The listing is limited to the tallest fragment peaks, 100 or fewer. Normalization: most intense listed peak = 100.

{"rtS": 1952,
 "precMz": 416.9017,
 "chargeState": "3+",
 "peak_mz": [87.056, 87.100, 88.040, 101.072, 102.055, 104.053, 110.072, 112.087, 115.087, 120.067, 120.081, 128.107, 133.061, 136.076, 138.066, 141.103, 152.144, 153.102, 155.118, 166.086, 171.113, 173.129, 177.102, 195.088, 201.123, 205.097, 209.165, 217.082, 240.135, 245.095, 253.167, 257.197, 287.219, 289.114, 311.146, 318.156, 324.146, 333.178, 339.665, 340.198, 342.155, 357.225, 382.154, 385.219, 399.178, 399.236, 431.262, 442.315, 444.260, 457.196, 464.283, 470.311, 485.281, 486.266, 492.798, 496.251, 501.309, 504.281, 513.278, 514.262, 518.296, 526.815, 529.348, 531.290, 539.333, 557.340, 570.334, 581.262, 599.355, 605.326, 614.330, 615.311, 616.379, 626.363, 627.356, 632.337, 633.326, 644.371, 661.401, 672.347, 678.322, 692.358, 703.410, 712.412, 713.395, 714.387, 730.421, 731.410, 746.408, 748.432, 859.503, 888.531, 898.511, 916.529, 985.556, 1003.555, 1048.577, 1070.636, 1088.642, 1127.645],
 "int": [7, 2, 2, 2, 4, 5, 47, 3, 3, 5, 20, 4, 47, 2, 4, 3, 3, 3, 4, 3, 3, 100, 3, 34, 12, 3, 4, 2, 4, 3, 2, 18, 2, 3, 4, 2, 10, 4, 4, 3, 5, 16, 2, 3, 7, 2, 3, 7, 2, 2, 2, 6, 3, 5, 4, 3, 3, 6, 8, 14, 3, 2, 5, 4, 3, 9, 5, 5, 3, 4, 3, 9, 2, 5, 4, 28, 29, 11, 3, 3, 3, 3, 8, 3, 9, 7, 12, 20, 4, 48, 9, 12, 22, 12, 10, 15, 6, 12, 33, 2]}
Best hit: SLRISSSKGSLGG [99%]
PTMs: none | Elemental formula: C51H93N17O19 | Precursor error: -0.1 ppm | Cleavages seen: 10 of 12 | Observed mass: 1247.683 Da | Order not shown by the fragments: S1-L2
Identified fragments: imm. R-NH3 112.087 | y2 133.061 | a2 173.129 | b2 201.123 | y4 333.178 | b3-NH3 340.198 | b3 357.225 | a4 442.315 | int(RISS) 444.260 | b4 470.311 | y6 518.296 | a5 529.348 | b5-H2O 539.333 | b5 557.340 | y7 605.326 | a6 616.379 | b6-H2O 626.363 | b6 644.371 | y8 692.358 | a7 703.410 | b7-H2O 713.395 | b7-NH3 714.387 | b7 731.410 | b8 859.503 | a9 888.531 | b9-H2O 898.511 | b9 916.529 | b10-H2O 985.556 | b10 1003.555 | y11 1048.577

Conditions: Sample organism: Homo sapiens. The analysis was done without digesting the sample with a protease. Analysis was carried out on Q Exactive.